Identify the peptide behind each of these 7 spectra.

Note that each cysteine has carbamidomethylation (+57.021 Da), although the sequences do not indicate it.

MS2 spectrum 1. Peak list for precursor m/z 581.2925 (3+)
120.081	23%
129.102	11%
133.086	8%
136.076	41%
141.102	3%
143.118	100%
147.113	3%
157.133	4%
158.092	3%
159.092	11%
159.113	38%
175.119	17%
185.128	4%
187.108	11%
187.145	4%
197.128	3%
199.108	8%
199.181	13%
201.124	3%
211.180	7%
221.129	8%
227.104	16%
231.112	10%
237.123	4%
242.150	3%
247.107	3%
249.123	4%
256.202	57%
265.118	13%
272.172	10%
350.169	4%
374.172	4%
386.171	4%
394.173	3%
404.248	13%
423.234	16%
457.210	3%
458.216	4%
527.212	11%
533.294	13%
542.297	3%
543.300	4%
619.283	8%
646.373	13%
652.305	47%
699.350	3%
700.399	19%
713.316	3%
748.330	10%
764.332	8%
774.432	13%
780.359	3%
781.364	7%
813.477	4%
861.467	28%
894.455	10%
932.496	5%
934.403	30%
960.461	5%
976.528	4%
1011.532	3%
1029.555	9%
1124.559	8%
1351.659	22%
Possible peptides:
1. SVYTFDPASGALEGSIK [secure, 99%]
Molecular formula: C78H120N18O27; Monoisotopic mass: 1740.8570 Da; Neutral mass: 1740.856 Da
Annotated peaks:
F immonium	120.08
y1-H2O	129.10
Y immonium	136.08
y1	147.11
a2	159.11
b2	187.11
internal GAL	242.15
b3	350.17
y4	404.25
internal YTFD	527.21
y5	533.29
y6	646.37
b6	713.32
y8	774.43
y9	861.47
y10	932.50
y11-H2O	1011.53
y11	1029.56

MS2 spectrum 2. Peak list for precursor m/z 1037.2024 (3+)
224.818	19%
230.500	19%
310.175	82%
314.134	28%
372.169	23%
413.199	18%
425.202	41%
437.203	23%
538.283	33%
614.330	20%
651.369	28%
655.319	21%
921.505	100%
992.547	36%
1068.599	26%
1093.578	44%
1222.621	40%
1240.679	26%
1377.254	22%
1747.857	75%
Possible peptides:
1. EEITYFGAGPALLPTDVLETAAQALIDYK [probable, 90%]
Molecular formula: C143H221N31O46; Monoisotopic mass: 3108.5907 Da; Neutral mass: 3108.585 Da
Annotated peaks:
y2	310.18
internal PTD	314.13
internal PTDV	413.20
y3	425.20
y4	538.28
y5	651.37
y8	921.51
y9	992.55
y10	1093.58
y11	1222.62

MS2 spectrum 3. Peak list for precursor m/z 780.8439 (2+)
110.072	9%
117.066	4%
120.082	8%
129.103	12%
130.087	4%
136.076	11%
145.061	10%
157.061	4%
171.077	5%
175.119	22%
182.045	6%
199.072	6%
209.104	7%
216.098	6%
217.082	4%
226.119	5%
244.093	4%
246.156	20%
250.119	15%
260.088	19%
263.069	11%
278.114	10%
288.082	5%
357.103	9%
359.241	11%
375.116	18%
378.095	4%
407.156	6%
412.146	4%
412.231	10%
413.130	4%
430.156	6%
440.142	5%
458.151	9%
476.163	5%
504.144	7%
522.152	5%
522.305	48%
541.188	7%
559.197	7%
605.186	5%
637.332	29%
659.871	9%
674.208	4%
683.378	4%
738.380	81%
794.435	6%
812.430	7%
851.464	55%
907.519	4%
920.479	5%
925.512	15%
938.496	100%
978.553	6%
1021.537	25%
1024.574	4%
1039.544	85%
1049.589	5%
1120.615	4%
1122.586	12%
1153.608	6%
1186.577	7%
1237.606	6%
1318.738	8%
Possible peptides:
1. SGDDM(ox)TSLTDYIAR [secure, 99%]
Molecular formula: C63H101N17O27S; Monoisotopic mass: 1559.6774 Da; Neutral mass: 1559.673 Da
Annotated peaks:
a2	117.07
Y immonium	136.08
b2	145.06
y1	175.12
internal TD-H2O	199.07
internal TD	217.08
y2	246.16
b3	260.09
internal DM(ox)	263.07
internal GDD	288.08
b4-H2O	357.10
y3	359.24
b4	375.12
internal DDM(ox)	378.10
b5-CH4SO	458.15
b5-H2O	504.14
b5	522.15
y4	522.31
b6-CH4SO	559.20
b6-H2O	605.19
y5	637.33
y6	738.38
y7	851.46
y8-H2O	920.48
y8	938.50
y9-H2O	1021.54
y9	1039.54
y10-CH4SO	1122.59
y10	1186.58
y11-CH4SO	1237.61

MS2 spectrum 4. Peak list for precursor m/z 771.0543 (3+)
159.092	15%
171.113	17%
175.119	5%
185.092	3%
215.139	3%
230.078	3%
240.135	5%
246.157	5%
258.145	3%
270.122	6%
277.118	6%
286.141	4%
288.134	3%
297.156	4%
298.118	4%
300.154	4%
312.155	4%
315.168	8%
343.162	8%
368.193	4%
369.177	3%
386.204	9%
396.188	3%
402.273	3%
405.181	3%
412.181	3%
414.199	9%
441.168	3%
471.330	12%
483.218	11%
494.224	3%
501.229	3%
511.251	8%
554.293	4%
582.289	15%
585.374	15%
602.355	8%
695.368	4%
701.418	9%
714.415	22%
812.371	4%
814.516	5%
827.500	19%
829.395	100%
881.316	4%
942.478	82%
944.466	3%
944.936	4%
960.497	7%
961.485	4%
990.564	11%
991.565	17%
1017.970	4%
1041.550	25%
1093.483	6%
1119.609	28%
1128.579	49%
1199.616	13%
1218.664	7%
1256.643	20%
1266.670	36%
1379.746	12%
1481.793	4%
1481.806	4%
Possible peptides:
1. SPEEEGDHLVFEQLVAEAAIK [probable, 90%]
Molecular formula: C102H159N25O36; Monoisotopic mass: 2310.1380 Da; Neutral mass: 2310.141 Da
Annotated peaks:
b2	185.09
a3	286.14
y4	402.27
b8++	441.17
y6	602.36
y7	701.42
y8	814.52
b8	881.32
b19-NH3++	1017.97
b10	1093.48
y11	1218.66

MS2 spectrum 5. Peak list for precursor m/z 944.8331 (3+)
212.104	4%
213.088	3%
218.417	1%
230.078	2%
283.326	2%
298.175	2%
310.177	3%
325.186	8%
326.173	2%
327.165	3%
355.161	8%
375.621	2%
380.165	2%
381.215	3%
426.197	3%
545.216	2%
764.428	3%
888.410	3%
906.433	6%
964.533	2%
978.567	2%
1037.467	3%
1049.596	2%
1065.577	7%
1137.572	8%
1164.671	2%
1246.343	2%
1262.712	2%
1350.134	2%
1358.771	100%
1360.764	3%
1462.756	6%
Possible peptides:
1. DGGVDTVYVMPNLIPPVTTVAQALAYK [probable, 90%]
Molecular formula: C129H206N30O39S; Monoisotopic mass: 2831.4779 Da; Neutral mass: 2831.477 Da
Annotated peaks:
internal PN	212.10
b3	230.08
internal PVT	298.18
y2	310.18
internal PNL	325.19
y3	381.22
b6	545.22
y7	764.43
b9-H2O	888.41
b9	906.43
y9	964.53
b10	1037.47
y10	1065.58
y11	1164.67
y13	1358.77

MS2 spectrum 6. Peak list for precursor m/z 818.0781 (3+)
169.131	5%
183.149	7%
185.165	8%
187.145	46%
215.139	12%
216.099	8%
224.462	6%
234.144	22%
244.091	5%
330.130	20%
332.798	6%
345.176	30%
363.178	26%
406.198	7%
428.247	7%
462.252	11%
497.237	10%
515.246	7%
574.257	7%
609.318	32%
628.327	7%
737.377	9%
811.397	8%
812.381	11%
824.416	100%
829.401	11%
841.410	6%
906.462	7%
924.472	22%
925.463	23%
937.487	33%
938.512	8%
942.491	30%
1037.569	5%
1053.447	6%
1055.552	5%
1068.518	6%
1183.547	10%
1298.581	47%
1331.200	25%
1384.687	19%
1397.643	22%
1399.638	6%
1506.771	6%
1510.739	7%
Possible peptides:
1. TLGGDALNSLIVDDMISQFVESK [secure, 99%]
Molecular formula: C106H174N26O38S; Monoisotopic mass: 2451.2203 Da; Neutral mass: 2451.212 Da
Annotated peaks:
a2	187.15
b2	215.14
y2	234.14
internal GDA	244.09
internal VDD	330.13
y3-H2O	345.18
internal LNSL	428.25
y4	462.25
b6-H2O	497.24
b6	515.25
y5	609.32
b7	628.33
y6	737.38
b9-H2O	811.40
b9-NH3	812.38
y7	824.42
b9	829.40
b10-H2O	924.47
b10-NH3	925.46
y8	937.49
b10	942.49
b11-H2O	1037.57
b11	1055.55
y9	1068.52
y10	1183.55
y11	1298.58
b14	1384.69
y12	1397.64
y13	1510.74

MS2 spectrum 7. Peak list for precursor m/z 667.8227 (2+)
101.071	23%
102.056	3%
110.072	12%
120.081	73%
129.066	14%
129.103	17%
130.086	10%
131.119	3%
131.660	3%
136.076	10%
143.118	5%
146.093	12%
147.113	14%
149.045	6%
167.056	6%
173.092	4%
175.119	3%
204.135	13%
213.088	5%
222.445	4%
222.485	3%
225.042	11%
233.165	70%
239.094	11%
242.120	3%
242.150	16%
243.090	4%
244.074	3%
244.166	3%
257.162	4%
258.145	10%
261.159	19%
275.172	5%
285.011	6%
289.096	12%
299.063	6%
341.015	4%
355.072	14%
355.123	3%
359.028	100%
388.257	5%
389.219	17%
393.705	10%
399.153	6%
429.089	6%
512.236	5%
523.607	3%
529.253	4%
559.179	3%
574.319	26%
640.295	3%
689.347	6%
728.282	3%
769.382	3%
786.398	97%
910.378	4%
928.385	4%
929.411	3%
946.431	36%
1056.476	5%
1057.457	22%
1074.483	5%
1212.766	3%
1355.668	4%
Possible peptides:
1. FLQCPDGELQK [secure, 99%]
Molecular formula: C58H91N15O19S; Monoisotopic mass: 1333.6336 Da; Neutral mass: 1333.631 Da
Annotated peaks:
Q immonium	101.07
E immonium	102.06
F immonium	120.08
y1-H2O	129.10
y1-NH3	130.09
y1	147.11
internal PD	213.09
a2	233.17
internal LQ	242.15
y2-H2O	257.16
y2-NH3	258.15
b2	261.16
y2	275.17
internal QC	289.10
y3	388.26
b3	389.22
y7++	393.71
internal PDGE	399.15
internal PDGEL	512.24
y5	574.32
internal PDGELQ	640.30
y6	689.35
y7-NH3	769.38
y7	786.40
y8-NH3	929.41
y8	946.43
y9-H2O	1056.48
y9-NH3	1057.46
y9	1074.48

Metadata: Sampled organism(s): Verticillium dahliae JR2. Proteolysis was carried out with trypsin. Instrument | Q Exactive HF. Processing: isotope clusters collapsed and converted to charge 1; other peaks left as measured.